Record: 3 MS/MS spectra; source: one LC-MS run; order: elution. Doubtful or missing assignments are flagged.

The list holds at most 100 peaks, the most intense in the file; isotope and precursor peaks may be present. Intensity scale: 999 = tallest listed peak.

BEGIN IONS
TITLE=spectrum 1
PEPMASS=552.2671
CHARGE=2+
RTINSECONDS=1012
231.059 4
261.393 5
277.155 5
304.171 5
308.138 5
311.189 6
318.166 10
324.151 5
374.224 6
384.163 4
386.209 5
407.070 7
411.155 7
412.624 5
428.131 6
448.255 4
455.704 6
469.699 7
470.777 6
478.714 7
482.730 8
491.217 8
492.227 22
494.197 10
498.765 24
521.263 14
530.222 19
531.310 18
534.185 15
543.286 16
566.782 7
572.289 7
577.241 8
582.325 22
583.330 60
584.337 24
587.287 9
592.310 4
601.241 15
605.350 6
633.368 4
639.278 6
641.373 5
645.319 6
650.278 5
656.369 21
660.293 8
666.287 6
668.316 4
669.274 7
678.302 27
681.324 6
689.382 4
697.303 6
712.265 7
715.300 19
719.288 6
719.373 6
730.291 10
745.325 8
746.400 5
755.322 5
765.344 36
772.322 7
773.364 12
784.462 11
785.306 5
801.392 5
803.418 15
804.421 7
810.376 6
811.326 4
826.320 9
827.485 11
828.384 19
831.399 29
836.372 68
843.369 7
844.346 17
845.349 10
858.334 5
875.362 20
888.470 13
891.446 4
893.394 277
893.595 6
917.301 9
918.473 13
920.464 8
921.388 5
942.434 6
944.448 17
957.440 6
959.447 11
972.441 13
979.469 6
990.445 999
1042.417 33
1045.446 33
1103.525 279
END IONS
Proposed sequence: IPGASWSEEK
Match confidence: almost certain
Mods: none | Molecular formula: C49H74N12O17 | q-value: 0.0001 | Protein's organism: Periconia digitata | Precursor neutral mass: 1102.520 Da
Fragment annotation:
492.227	y4
660.293	y5-H2O
678.302	y5
810.376	b8-H2O
828.384	b8
836.372	y7
893.394	y8
972.441	y9-H2O
990.445	y9
1103.525	precursor

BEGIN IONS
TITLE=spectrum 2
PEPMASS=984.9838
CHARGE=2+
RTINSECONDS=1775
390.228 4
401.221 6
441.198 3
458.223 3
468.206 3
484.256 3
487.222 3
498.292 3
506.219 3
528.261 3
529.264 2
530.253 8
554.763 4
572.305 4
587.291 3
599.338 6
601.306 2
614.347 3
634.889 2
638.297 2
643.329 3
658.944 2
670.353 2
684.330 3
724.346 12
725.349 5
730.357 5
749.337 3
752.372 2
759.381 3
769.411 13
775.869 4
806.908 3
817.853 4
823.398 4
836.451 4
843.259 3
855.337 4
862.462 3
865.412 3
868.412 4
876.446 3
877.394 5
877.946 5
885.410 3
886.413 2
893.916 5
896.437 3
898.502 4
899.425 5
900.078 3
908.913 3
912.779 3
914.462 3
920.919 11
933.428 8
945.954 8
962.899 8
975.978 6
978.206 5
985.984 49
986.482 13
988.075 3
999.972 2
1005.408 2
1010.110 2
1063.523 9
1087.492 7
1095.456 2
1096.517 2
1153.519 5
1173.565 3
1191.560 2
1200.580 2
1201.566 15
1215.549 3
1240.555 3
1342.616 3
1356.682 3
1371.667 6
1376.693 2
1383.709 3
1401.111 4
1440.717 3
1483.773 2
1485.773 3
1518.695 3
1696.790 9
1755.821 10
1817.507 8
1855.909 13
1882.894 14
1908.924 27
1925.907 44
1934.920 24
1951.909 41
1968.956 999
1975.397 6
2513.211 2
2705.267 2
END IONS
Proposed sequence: IQDELGLDVYVHGEPER
Match confidence: about even
Precursor neutral mass: 1967.953 Da
Fragment annotation:
401.221	y3
468.206	b4-H2O
530.253	y4
724.346	y6
725.349	y6+i
752.372	b7-NH3
769.411	b7
775.869	b14-H2O²⁺
806.908	y14²⁺
823.398	y7
975.978	precursor-H2O²⁺
1200.580	y10
1483.773	y13
1855.909	y16
1968.956	precursor

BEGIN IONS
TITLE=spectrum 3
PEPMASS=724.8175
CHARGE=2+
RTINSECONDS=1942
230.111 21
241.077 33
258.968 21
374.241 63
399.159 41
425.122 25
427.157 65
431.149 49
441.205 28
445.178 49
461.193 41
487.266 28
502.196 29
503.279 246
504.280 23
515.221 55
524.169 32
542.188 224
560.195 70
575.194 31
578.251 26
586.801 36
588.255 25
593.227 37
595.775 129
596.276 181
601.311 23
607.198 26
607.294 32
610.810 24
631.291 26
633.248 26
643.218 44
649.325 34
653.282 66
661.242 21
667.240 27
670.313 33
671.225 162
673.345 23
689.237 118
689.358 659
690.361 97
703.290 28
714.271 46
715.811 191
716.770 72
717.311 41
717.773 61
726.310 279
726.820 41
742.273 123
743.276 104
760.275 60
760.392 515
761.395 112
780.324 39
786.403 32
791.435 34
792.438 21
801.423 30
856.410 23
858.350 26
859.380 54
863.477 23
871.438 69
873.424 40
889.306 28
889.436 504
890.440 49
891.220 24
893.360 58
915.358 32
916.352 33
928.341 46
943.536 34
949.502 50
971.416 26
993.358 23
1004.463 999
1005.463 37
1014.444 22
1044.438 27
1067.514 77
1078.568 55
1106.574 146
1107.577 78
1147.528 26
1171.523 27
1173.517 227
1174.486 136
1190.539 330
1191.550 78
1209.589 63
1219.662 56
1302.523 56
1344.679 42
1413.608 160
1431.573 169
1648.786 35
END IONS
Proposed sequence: EEWDEAWENIK
Match confidence: almost certain
Mods: none | Molecular formula: C65H89N15O23 | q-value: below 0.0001 | Protein's organism: Periconia digitata | Precursor neutral mass: 1447.620 Da
Fragment annotation:
374.241	y3
427.157	b3-H2O
503.279	y4
504.280	y4+i
542.188	b4-H2O
560.195	b4
595.775	y9²⁺
596.276	y9²⁺+i
661.242	a5
671.225	b5-H2O
689.237	b5
689.358	y5
690.361	y5+i
715.811	precursor-H2O²⁺
760.275	b6
760.392	y6
761.395	y6+i
889.436	y7
890.440	y7+i
928.341	b7-H2O
1004.463	y8
1005.463	y8+i
1173.517	y9-NH3
1190.539	y9
1191.550	y9+i
1302.523	b10

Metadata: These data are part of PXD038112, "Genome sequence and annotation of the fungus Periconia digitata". Material from Periconia digitata was analysed. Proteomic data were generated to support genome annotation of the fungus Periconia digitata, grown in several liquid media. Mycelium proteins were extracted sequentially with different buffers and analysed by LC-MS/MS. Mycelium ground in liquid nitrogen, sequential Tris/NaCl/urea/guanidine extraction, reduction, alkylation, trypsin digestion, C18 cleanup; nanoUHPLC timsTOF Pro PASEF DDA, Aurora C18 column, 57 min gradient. Recorded for this sample: strain: Y3 (CNCM I-4278); material: mycelium. The digesting enzyme was trypsin. Data acquired on timsTOF Pro.